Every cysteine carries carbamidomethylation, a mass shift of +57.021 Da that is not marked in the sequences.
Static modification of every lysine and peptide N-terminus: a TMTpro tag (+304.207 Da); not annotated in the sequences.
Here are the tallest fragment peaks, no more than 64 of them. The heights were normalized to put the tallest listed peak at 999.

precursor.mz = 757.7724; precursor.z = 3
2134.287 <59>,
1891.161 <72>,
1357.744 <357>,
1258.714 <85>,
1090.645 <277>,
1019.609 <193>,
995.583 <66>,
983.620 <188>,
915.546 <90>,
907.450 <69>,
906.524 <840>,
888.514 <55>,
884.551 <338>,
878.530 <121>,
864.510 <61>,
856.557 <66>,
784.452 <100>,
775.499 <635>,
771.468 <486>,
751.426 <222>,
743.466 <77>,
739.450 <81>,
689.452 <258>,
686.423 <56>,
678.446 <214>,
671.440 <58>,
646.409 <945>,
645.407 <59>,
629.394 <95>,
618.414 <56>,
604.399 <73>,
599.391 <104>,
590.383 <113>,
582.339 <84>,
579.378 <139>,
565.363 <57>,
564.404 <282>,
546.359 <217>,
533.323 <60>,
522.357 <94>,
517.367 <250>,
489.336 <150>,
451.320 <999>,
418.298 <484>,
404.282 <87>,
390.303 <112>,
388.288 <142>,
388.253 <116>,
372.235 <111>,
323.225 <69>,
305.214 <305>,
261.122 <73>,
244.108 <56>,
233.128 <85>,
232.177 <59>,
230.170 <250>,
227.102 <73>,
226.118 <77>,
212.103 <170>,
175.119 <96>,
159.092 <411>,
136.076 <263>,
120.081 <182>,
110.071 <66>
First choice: IVEPYIAWGYPNLK (secure)
Modifications: only the fixed ones
Monoisotopic mass: 2270.2960 Da
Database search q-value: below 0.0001
Source protein: Large ribosomal subunit protein uL30 (Rpl7, P14148)
Location: 157-170
Taxon: Mus musculus
Precursor neutral mass: 2270.295 Da
Order not shown by the fragments: G9-Y10
Annotated peaks: 136.076 is Imm-Y; 159.092 is Imm-W; 212.103 is PN internal; 227.102 is EP internal; 233.128 is PY-CO internal; 244.108 is WG internal; 261.122 is PY internal; 305.214 is tag ion; 388.253 is y4++; 390.303 is a1; 418.298 is b1; 451.320 is y1; 517.367 is b2; 564.404 is y2; 618.414 is a3; 646.409 is b3; 678.446 is y3; 743.466 is b4; 775.499 is y4; 878.530 is a5; 888.514 is b5-H2O; 906.524 is b5; 995.583 is y6; 1019.609 is b6; 1090.645 is b7; 1258.714 is b8-H2O

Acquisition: Sample organism: Mus musculus. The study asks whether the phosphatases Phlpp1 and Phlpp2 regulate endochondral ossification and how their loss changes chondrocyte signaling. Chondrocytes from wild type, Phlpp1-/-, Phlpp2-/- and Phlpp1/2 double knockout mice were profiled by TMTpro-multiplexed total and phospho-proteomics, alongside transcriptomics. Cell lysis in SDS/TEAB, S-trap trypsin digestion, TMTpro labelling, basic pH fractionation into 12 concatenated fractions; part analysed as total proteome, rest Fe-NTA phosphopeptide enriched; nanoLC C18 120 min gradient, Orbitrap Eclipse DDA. Recorded for this sample: material: chondrocytes; extract: total protein (unenriched); fraction: 06. Cleaved with trypsin.